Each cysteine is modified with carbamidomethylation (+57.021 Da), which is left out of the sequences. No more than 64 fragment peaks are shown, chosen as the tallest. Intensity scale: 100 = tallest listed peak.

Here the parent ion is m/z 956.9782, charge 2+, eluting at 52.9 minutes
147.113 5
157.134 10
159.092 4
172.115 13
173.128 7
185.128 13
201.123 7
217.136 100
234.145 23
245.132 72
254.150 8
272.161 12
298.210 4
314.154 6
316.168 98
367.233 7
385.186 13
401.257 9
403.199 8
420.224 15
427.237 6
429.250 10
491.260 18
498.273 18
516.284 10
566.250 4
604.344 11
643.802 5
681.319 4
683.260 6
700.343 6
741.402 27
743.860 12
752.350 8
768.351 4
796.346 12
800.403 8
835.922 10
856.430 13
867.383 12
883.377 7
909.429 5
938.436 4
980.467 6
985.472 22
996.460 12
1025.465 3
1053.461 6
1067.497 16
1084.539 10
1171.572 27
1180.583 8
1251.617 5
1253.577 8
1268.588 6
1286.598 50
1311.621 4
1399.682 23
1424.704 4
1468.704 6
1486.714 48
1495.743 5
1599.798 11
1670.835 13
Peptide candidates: unassigned

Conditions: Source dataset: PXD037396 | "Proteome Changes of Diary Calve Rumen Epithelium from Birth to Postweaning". The sample was prepared from Bos taurus. Sample details: strain: Holstein; material: rumen epithelium. The digest was prepared with trypsin. Acquisition: HCD on Q Exactive HF.